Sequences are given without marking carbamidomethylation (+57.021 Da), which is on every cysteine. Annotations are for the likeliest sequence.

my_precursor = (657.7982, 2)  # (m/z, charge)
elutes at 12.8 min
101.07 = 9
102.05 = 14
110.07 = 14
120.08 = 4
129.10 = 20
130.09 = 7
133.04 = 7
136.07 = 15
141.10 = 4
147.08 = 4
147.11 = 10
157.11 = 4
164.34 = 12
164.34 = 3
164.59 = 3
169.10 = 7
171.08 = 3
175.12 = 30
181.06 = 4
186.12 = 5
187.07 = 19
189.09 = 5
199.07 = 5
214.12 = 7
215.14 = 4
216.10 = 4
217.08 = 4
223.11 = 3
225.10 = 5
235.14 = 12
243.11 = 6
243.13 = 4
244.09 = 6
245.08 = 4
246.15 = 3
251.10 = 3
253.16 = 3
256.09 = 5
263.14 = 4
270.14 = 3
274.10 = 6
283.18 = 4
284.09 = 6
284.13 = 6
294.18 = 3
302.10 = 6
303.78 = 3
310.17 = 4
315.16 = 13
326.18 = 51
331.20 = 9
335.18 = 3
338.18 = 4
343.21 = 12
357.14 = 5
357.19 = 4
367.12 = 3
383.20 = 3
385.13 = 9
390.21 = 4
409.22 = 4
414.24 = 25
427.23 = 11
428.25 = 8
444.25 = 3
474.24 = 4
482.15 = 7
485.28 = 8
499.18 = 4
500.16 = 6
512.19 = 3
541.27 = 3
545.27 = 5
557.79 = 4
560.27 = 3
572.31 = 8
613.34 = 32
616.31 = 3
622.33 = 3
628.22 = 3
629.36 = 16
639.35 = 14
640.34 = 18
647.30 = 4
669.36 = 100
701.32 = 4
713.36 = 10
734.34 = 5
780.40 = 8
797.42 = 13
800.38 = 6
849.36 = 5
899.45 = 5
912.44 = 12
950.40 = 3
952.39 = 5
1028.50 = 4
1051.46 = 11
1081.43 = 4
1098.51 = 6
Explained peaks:
175.12	y1 +R
246.15	y2 +A
414.24	y4 +PA
485.28	y5 +A
572.31	y6 +S
669.36	y7 +P
335.18	y7++
797.42	y8 +Q
912.44	y9 +D
1098.51	y11 +GE
217.08	b2 +ES
274.10	b3 +G
157.11	y1-H2O
326.18	y7-H2O++
780.40	y8-NH3
390.21	y8-H2O++
199.07	b2-H2O
256.09	b3-H2O
385.13	b4-H2O
500.16	b5-H2O
628.22	b6-H2O
102.05	a1
189.09	a2
284.09	internal GED-H2O
302.10	internal GED
101.07	Imm-Q
Proposed sequence: ESGEDQPSAPAAR
Certainty: 0.99
Other contenders: none
Modifications: none; Formula: C52H83N17O23; Mass error: -2.2 ppm; Matched intensity: 42%; Measured neutral mass: 1313.582 Da; Order taken from the database: E1-S2, P10-A11

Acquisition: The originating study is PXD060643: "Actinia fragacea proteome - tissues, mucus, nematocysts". Material from Actinia fragacea was analysed. Sample conditions: extract: SDT buffer protein extract, trypsin digest. Digest: trypsin. Data were collected with HCD fragmentation on Q Exactive HF.